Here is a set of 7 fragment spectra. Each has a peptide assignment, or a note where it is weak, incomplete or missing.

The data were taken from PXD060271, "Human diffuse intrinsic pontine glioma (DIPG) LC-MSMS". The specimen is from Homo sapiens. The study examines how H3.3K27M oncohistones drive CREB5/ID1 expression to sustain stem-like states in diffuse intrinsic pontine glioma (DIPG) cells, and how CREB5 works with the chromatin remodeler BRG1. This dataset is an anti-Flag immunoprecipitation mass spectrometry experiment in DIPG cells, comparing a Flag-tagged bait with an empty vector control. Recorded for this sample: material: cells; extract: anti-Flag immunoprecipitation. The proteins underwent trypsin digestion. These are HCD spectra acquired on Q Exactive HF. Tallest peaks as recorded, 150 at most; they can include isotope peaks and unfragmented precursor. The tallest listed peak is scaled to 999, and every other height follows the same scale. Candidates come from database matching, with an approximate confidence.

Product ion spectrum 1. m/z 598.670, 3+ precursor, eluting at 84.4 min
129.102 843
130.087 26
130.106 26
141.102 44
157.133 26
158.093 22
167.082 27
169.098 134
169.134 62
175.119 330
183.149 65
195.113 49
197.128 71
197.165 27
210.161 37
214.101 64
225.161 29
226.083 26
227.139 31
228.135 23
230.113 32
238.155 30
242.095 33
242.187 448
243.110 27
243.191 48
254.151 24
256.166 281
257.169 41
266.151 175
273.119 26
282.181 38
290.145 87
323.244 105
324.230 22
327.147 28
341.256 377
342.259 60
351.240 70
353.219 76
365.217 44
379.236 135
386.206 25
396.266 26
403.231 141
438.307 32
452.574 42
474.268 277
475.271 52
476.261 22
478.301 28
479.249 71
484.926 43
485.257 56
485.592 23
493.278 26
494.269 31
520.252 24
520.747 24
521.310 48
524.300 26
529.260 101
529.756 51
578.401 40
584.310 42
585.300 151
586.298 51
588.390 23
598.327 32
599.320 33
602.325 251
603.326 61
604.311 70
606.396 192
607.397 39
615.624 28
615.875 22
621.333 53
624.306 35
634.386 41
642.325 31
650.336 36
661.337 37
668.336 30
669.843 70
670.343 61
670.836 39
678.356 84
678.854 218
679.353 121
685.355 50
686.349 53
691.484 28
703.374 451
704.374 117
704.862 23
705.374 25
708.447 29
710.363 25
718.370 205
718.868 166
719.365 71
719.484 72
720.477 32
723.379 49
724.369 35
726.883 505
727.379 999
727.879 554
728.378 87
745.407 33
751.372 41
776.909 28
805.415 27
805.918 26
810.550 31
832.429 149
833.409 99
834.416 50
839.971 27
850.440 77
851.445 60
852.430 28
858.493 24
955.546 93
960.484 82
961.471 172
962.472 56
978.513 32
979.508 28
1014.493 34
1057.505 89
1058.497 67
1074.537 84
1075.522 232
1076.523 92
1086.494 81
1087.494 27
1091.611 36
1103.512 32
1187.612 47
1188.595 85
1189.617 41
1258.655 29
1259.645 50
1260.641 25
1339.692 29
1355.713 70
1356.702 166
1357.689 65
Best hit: LKVPPAIN(-nh3)QFTQALDR
Estimated confidence: 0.70
Not ruled out: LKVPPAINQ(-nh3)FTQALDR (0.05)
Localization is not certain.
Interpreted peaks (best match): {"141.10": "internal-PA-CO", "158.09": "y1-NH3", "169.10": "internal-PA", "169.13": "internal-VP-CO", "175.12": "y1", "195.11": "internal-PP", "197.13": "internal-VP", "225.16": "b2-NH3", "226.08": "internal-N(-nh3)Q", "230.11": "internal-TQ", "242.19": "b2", "243.19": "b2 iso1", "266.15": "internal-PPA", "273.12": "y2-NH3", "282.18": "internal-PAI", "290.15": "y2", "323.24": "b3-H2O", "324.23": "b3-NH3", "341.26": "b3", "342.26": "b3 iso1", "351.24": "b7-H2O^2+", "365.22": "internal-VPPA", "379.24": "internal-PPAI", "386.21": "y3-NH3", "403.23": "y3", "438.31": "b4", "474.27": "y4", "475.27": "y4 iso1", "529.26": "y9-H2O^2+", "578.40": "a6", "584.31": "y5-H2O", "585.30": "y5-NH3", "588.39": "b6-H2O", "602.33": "y5", "603.33": "y5 iso1", "604.31": "internal-PPAIN(-nh3)Q", "606.40": "b6", "607.40": "b6 iso1", "669.84": "y12-H2O^2+", "670.34": "y12-H2O^2+ iso1", "678.85": "y12^2+", "679.35": "y12^2+ iso1", "685.36": "y6-H2O", "686.35": "y6-NH3", "691.48": "a7", "703.37": "y6", "704.37": "y6 iso1", "705.37": "y6 iso2", "718.37": "y13-H2O^2+", "718.87": "y13-H2O^2+ iso1", "719.37": "y13-H2O^2+ iso2", "719.48": "b7", "727.38": "y13^2+", "727.88": "y13^2+ iso1", "728.38": "y13^2+ iso2", "776.91": "y14^2+", "832.43": "y7-H2O", "833.41": "y7-NH3", "834.42": "y7-NH3 iso1", "850.44": "y7", "851.45": "y7 iso1", "960.48": "y8-H2O", "961.47": "y8-NH3", "962.47": "y8-NH3 iso1", "978.51": "y8", "979.51": "y8 iso1", "1057.51": "y9-H2O", "1075.52": "y9", "1076.52": "y9 iso1", "1091.61": "b10", "1188.60": "y10", "1259.65": "y11", "1260.64": "y11 iso1", "1356.70": "y12"}

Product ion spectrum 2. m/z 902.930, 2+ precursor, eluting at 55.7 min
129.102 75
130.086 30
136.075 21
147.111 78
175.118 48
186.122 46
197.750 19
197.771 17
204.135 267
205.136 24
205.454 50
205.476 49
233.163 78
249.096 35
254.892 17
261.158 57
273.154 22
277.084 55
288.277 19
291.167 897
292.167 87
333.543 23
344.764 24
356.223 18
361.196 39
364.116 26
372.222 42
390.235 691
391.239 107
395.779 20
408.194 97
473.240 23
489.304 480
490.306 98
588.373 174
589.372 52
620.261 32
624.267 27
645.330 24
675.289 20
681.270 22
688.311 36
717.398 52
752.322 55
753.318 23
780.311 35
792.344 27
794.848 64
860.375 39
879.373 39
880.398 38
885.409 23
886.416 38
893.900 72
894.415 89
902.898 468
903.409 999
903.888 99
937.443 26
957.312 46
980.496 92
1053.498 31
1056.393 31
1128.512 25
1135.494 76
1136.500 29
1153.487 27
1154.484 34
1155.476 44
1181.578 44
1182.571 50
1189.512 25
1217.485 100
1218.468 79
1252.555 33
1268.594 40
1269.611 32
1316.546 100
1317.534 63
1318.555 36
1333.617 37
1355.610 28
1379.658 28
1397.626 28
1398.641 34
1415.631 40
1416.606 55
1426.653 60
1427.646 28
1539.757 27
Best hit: FIM(ox)ESGAKGC(triox)EVVVSGK
Estimated confidence: 0.85
Modified residues: oxidation on M3 and trioxidation on C10; Protein's organism: Homo sapiens
Interpreted peaks: {"129.10": "y1-H2O", "130.09": "y1-NH3", "147.11": "y1", "186.12": "y2-H2O", "204.14": "y2", "205.14": "y2 iso1", "233.16": "a2", "261.16": "b2", "273.15": "y3-H2O", "277.08": "internal-M(ox)E", "291.17": "y3", "292.17": "y3 iso1", "364.12": "internal-M(ox)ES", "372.22": "y4-H2O", "390.24": "y4", "391.24": "y4 iso1", "408.19": "b3", "473.24": "b4-CH4SO", "489.30": "y5", "490.31": "y5 iso1", "588.37": "y6", "589.37": "y6 iso1", "624.27": "b5", "717.40": "y7", "752.32": "b7", "753.32": "b7 iso1", "792.34": "b15-H2O^2+", "894.42": "precursor-NH3^2+", "937.44": "b9", "1153.49": "b11-CH4SO", "1154.48": "b11-CH4SO iso1", "1181.58": "y12", "1182.57": "y12 iso1", "1217.49": "b11", "1252.56": "b12-CH4SO", "1268.59": "y13", "1316.55": "b12", "1379.66": "y14-H2O", "1397.63": "b13-H2O", "1415.63": "b13"}

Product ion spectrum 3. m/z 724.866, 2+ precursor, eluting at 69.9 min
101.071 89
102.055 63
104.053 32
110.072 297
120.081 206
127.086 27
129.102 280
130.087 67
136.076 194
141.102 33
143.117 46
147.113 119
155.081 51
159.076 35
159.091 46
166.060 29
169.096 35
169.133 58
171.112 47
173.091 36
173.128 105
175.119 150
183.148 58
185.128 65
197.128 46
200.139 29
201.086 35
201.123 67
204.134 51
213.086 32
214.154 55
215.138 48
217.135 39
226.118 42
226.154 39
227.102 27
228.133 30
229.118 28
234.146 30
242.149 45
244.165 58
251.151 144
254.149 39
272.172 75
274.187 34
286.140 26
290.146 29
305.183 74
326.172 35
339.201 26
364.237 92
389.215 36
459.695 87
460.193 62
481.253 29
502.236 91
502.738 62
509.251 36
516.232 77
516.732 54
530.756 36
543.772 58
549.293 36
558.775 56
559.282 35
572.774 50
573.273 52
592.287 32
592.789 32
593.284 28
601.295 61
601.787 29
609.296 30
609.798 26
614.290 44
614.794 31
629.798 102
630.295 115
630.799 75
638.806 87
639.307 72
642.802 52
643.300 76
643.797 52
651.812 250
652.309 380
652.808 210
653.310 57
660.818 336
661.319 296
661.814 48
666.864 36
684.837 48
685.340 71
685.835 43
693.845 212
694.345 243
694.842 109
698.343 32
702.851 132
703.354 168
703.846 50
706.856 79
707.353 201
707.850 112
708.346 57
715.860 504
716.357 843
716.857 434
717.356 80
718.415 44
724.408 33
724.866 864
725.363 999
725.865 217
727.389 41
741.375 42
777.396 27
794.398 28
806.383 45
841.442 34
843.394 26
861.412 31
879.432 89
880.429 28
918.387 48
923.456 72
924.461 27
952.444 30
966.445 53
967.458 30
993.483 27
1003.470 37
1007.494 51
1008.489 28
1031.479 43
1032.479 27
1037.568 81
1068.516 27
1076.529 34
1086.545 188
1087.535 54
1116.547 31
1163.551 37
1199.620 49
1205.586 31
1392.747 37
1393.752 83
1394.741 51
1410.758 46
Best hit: QLFHPEQLITGK, carrying a calcium ion in place of two protons (+37.947 Da) at an undetermined site
Estimated confidence: 0.45
Not ruled out: QIFHPEQLITGK and a calcium ion in place of two protons (+37.947 Da), position not fixed by the fragments (0.45)
Leucine and isoleucine cannot be told apart here.
Interpreted peaks (best match): {"101.07": "a1", "110.07": "H immonium", "120.08": "F immonium", "129.10": "y1-H2O", "130.09": "y1-NH3", "147.11": "y1", "204.13": "y2", "214.15": "a2", "242.15": "b2", "305.18": "y3", "389.22": "b3", "459.70": "b7^2+", "460.19": "b7^2+ iso1", "509.25": "b4-NH3", "516.23": "b8^2+", "516.73": "b8^2+ iso1", "530.76": "y9^2+", "572.77": "b9^2+", "573.27": "b9^2+ iso1", "614.29": "b10-H2O^2+", "614.79": "b10-H2O^2+ iso1", "642.80": "b11-H2O^2+", "643.30": "b11-NH3^2+", "643.80": "b11-NH3^2+ iso1", "651.81": "b11^2+", "652.31": "y11-NH3^2+", "652.81": "y11-NH3^2+ iso1", "653.31": "y11-NH3^2+ iso2", "715.86": "precursor-H2O^2+", "716.36": "precursor-NH3^2+", "716.86": "precursor-NH3^2+ iso1", "717.36": "precursor-NH3^2+ iso2", "724.87": "precursor^2+", "725.36": "precursor^2+ iso1", "725.87": "precursor^2+ iso2", "918.39": "b7", "923.46": "y8", "924.46": "y8 iso1", "1003.47": "a8", "1031.48": "b8", "1032.48": "b8 iso1"}

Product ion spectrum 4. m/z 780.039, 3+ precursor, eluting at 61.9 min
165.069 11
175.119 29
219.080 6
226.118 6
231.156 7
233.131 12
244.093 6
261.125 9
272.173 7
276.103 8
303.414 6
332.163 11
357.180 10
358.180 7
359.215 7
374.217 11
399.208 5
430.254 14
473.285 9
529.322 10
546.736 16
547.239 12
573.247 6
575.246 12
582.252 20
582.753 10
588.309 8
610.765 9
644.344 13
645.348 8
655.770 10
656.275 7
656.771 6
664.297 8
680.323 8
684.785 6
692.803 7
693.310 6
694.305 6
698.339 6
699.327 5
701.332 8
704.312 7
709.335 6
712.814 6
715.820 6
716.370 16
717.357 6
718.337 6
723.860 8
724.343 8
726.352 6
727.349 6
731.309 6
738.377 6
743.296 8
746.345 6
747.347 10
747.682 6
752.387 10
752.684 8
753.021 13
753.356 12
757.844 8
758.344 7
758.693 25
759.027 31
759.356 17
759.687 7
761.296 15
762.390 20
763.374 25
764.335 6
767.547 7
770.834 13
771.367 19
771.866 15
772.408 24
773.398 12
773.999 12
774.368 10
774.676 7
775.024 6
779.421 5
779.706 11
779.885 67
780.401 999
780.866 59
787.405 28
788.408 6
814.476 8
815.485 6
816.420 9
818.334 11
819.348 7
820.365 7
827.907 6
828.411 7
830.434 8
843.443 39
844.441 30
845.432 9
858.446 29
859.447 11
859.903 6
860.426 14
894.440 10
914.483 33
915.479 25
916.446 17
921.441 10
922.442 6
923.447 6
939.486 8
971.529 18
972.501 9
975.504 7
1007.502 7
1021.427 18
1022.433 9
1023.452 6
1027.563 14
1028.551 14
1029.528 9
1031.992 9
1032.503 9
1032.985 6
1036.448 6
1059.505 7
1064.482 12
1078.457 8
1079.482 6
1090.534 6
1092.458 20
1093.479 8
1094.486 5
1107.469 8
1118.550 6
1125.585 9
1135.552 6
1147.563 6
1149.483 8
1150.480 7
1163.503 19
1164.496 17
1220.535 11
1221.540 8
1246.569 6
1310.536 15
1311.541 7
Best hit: no peptide assigned

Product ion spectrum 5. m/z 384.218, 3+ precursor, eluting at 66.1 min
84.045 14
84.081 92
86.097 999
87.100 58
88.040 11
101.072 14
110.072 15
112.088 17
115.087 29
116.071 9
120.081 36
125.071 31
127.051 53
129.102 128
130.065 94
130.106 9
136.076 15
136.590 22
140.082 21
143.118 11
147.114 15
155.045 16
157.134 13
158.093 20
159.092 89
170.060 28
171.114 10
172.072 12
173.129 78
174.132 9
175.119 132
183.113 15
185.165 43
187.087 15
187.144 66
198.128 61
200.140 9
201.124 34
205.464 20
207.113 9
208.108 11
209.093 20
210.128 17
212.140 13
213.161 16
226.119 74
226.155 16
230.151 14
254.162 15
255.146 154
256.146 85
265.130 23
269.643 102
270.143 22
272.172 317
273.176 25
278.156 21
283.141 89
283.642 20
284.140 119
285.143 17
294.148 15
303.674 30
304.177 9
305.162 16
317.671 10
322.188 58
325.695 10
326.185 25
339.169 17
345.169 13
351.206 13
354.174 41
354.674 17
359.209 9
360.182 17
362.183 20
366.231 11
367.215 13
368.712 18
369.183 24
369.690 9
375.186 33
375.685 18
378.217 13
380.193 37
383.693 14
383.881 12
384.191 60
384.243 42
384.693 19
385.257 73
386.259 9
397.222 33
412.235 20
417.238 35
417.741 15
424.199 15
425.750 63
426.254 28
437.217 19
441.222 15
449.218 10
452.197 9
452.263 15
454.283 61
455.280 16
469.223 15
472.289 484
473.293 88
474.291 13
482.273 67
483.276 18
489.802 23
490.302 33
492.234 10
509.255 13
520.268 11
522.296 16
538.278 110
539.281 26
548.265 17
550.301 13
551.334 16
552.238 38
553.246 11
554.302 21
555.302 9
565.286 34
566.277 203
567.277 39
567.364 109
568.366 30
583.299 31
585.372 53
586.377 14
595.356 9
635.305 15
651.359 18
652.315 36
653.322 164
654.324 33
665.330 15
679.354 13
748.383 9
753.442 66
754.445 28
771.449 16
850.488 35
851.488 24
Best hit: GN(-nh3)KPWISLPR
Estimated confidence: 0.75
Interpreted peaks: {"84.08": "K-NH3 immonium", "86.10": "L/I immonium", "87.10": "L/I immonium iso1", "112.09": "R-NH3 immonium", "127.05": "a2", "136.59": "y2^2+", "155.05": "b2", "158.09": "y1-NH3", "159.09": "W immonium", "173.13": "internal-IS-CO", "174.13": "internal-IS-CO iso1", "175.12": "y1", "183.11": "internal-IS-H2O", "201.12": "internal-IS", "226.12": "internal-N(-nh3)K", "226.16": "internal-KP", "254.16": "y2-H2O", "255.15": "a3", "256.15": "internal-PW-CO", "265.13": "b3-H2O", "272.17": "y2", "273.18": "y2 iso1", "283.14": "b3", "284.14": "internal-PW", "285.14": "internal-PW iso1", "362.18": "b4-H2O", "375.19": "b7-NH3^2+", "375.69": "b7-NH3^2+ iso1", "378.22": "precursor-H2O^3+", "380.19": "b4", "397.22": "internal-PWI", "412.24": "internal-KPW", "425.75": "y7-H2O^2+", "426.25": "y7-H2O^2+ iso1", "454.28": "y4-H2O", "472.29": "y4", "473.29": "y4 iso1", "489.80": "y8-H2O^2+", "509.26": "internal-N(-nh3)KPW", "538.28": "a5", "539.28": "a5 iso1", "548.27": "b5-H2O", "566.28": "b5", "567.28": "b5 iso1", "567.36": "y5-H2O", "568.37": "y5-H2O iso1", "585.37": "y5", "586.38": "y5 iso1", "651.36": "a6", "679.35": "b6", "748.38": "b7-H2O", "753.44": "y6-H2O", "754.45": "y6-H2O iso1", "771.45": "y6", "850.49": "y7-H2O", "851.49": "y7-H2O iso1"}

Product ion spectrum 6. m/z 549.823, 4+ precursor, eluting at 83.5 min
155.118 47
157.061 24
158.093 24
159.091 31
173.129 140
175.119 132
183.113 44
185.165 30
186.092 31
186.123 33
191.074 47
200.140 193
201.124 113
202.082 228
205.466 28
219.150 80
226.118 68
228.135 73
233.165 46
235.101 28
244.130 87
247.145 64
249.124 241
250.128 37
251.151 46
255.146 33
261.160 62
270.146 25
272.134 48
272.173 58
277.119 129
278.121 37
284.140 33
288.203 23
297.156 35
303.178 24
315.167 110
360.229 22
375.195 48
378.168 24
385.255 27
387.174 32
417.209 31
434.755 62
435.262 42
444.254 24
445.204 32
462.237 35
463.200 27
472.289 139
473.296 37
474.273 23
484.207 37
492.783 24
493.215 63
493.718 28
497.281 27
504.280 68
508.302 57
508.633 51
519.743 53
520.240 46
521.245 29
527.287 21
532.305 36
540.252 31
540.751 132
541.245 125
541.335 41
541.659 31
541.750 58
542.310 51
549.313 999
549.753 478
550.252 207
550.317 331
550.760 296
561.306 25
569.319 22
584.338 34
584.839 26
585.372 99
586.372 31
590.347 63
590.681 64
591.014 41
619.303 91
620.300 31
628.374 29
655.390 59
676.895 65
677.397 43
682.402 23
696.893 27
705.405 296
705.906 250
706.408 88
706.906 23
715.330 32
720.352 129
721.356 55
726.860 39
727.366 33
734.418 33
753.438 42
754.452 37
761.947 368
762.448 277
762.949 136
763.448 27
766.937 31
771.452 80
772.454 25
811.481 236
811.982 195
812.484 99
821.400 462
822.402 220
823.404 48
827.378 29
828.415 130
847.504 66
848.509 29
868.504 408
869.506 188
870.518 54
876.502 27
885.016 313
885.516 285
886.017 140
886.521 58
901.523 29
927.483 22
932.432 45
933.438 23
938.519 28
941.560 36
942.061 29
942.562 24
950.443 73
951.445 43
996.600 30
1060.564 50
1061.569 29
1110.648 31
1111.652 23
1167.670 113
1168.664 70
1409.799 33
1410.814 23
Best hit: LSNIFVIGK(cam)GNKPWISLPR
Estimated confidence: 0.75
Interpreted peaks: {"158.09": "y1-NH3", "159.09": "W immonium", "173.13": "a2", "175.12": "y1", "183.11": "b2-H2O", "201.12": "b2", "202.08": "internal-SN", "219.15": "internal-FV-CO", "228.14": "y4-NH3^2+", "233.17": "internal-IF-CO", "247.15": "internal-FV", "255.15": "y2-NH3", "261.16": "internal-IF", "272.17": "y2", "284.14": "internal-PW", "297.16": "b3-H2O", "315.17": "b3", "360.23": "internal-IFV", "385.26": "y3", "434.76": "y7^2+", "462.24": "internal-SNIF", "472.29": "y4", "473.30": "y4 iso1", "474.27": "internal-NIFV", "508.30": "y13^3+", "508.63": "y13^3+ iso1", "584.34": "y10^2+", "584.84": "y10^2+ iso1", "585.37": "y5", "586.37": "y5 iso1", "590.35": "y15^3+", "590.68": "y15^3+ iso1", "591.01": "y15^3+ iso2", "676.90": "y11^2+", "677.40": "y11^2+ iso1", "696.89": "y12-NH3^2+", "705.41": "y12^2+", "705.91": "y12^2+ iso1", "706.41": "y12^2+ iso2", "706.91": "y12^2+ iso3", "753.44": "y6-H2O", "761.95": "y13^2+", "762.45": "y13^2+ iso1", "762.95": "y13^2+ iso2", "763.45": "y13^2+ iso3", "771.45": "y6", "772.45": "y6 iso1", "811.48": "y14^2+", "811.98": "y14^2+ iso1", "812.48": "y14^2+ iso2", "868.50": "y7", "869.51": "y7 iso1", "876.50": "y15-NH3^2+", "885.02": "y15^2+", "885.52": "y15^2+ iso1", "886.02": "y15^2+ iso2", "886.52": "y15^2+ iso3", "941.56": "y16^2+", "942.06": "y16^2+ iso1", "942.56": "y16^2+ iso2", "996.60": "y8", "1110.65": "y9", "1111.65": "y9 iso1", "1167.67": "y10", "1168.66": "y10 iso1", "1409.80": "y12", "1410.81": "y12 iso1"}

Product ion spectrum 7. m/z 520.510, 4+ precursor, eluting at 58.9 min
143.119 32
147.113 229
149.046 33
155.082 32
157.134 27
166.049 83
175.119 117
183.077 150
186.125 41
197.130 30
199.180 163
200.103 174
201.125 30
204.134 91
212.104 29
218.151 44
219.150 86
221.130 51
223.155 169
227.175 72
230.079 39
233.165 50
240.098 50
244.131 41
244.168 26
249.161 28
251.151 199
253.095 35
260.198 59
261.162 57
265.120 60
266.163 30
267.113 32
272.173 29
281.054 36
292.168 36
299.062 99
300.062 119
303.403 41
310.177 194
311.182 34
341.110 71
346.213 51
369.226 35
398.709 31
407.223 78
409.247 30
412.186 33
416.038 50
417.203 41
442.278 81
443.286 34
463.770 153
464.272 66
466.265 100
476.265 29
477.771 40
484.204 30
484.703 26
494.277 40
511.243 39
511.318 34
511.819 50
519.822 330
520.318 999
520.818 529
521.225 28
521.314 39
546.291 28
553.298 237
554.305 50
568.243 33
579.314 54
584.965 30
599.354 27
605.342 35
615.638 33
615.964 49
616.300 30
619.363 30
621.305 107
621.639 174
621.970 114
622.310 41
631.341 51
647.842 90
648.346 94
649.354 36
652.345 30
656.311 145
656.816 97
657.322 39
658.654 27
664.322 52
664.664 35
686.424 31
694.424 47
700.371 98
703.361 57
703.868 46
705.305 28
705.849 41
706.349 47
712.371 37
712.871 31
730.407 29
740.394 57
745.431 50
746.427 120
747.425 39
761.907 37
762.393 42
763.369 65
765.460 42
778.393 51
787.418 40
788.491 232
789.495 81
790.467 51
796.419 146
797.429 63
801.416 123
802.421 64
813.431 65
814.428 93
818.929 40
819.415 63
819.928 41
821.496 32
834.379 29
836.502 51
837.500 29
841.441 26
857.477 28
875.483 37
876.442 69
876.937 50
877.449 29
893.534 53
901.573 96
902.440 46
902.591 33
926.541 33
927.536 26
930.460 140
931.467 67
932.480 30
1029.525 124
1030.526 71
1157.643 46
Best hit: AQQNN(deam)VEHKVETFSGVYK
Estimated confidence: 0.55
Not ruled out: AQQN(deam)NVEHKVETFSGVYK (0.35)
Localization is not certain.
Protein's organism: Homo sapiens
Interpreted peaks (best match): {"147.11": "y1", "183.08": "b2-NH3", "200.10": "b2", "244.13": "internal-SGV", "292.17": "y2-H2O", "310.18": "y2", "311.18": "y2 iso1", "409.25": "y3", "466.27": "y4", "494.28": "internal-VEHK", "553.30": "y5", "554.31": "y5 iso1", "579.31": "y10^2+", "647.84": "y11^2+", "648.35": "y11^2+ iso1", "656.31": "b6", "700.37": "y6", "703.36": "y12-H2O^2+", "703.87": "y12-H2O^2+ iso1", "712.37": "y12^2+", "712.87": "y12^2+ iso1", "761.91": "y13^2+", "801.42": "y7", "802.42": "y7 iso1", "819.42": "y14^2+", "876.44": "y15^2+", "876.94": "y15^2+ iso1", "930.46": "y8", "931.47": "y8 iso1", "1029.53": "y9", "1030.53": "y9 iso1"}